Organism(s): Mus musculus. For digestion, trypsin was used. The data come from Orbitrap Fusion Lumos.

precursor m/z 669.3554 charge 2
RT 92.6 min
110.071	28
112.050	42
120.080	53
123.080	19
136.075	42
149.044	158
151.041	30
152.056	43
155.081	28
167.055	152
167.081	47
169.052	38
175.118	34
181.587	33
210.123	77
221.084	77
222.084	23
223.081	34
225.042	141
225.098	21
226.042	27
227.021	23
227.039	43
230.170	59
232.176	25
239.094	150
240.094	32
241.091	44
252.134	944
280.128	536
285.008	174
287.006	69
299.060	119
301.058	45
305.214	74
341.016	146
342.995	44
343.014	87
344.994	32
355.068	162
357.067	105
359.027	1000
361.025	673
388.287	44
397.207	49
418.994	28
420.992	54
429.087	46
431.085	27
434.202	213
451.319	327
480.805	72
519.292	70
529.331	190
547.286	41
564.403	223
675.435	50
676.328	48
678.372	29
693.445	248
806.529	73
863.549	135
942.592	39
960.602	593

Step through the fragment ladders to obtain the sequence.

Precursor: m/z 669.3554; charge: 2+; neutral mass: 1336.696 Da.

The y series is read from the C-terminus and starts from water plus a proton (19.018):
y1 451.319: +432.301 = K(+304.21)
y2 564.403: +113.084 = L/I
y3 693.445: +129.042 = E
y4 806.529: +113.084 = L/I
y5 863.549: +57.020 = G
y6 960.602: +97.053 = P
From the last y ion up to MH+: 377.10 = an open gap

So far the sequence reads [377.10]PGLELK[TMTpro], with masses in place of the unread parts. Mass does not tell L from I, so L stands for either.

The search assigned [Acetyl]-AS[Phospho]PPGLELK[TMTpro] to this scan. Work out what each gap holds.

The gap of 377.10 is [Acetyl]-AS[Phospho]P, calculated 377.099.
The peptide's calculated mass is 1336.696 Da.

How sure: 99%
Annotated peaks:
m/z 252.13: internal PPG
m/z 280.13: b3-H3PO4
m/z 305.21: cleaved tag
m/z 397.21: internal PGLE
m/z 434.20: b5-H3PO4
m/z 451.32: y1
m/z 480.81: y6 2+
m/z 529.33: y7 2+
m/z 547.29: b6-H3PO4
m/z 564.40: y2
m/z 675.44: y3-H2O
m/z 676.33: b7-H3PO4
m/z 693.45: y3
m/z 806.53: y4
m/z 863.55: y5
m/z 942.59: y6-H2O
m/z 960.60: y6